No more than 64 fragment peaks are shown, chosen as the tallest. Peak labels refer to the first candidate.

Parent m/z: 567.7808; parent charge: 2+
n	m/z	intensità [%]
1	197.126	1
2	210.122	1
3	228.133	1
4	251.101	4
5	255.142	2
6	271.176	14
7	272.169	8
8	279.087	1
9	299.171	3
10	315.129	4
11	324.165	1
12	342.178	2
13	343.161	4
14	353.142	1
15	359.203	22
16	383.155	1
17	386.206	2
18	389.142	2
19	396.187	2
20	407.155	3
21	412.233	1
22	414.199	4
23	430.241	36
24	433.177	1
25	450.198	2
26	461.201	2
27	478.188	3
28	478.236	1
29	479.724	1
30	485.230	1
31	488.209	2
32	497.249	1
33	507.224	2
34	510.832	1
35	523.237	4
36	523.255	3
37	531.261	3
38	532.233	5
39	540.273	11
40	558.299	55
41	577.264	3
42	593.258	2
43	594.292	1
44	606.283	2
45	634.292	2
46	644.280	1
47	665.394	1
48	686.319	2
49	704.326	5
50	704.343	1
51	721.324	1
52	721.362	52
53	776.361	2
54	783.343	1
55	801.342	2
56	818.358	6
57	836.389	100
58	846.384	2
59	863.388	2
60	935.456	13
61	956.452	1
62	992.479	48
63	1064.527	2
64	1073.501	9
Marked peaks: 228.133 -> internal AGV; 255.142 -> y2-NH3; 271.176 -> a4; 272.169 -> y2; 299.171 -> b4; 342.178 -> y3-NH3; 343.161 -> internal AGVD; 359.203 -> y3; 386.206 -> a5; 396.187 -> b5-H2O; 407.155 -> internal DYQ; 412.233 -> y4-H2O; 414.199 -> b5; 430.241 -> y4; 450.198 -> internal YQAS; 523.255 -> y10-H2O^2; 558.299 -> y5; 577.264 -> b6; 704.343 -> y6-NH3; 721.362 -> y6; 776.361 -> b8; 836.389 -> y7; 863.388 -> b9; 935.456 -> y8; 992.479 -> y9
Assignment: AAGVDYQASPR
Probability: 0.99
Modifications: none
Precursor mass error: +0.5 ppm
Explained intensity: 80%
Bonds covered: 8 of 10
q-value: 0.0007
Protein's organism: Caulobacter vibrioides
Precursor neutral mass: 1133.547 Da
Order not fixed by the main ion series: P10-R11

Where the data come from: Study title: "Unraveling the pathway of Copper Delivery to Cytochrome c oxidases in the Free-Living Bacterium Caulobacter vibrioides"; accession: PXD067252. This sample is of Caulobacter vibrioides NA1000 origin. Proteolysis was carried out with trypsin. MS used: timsTOF Pro.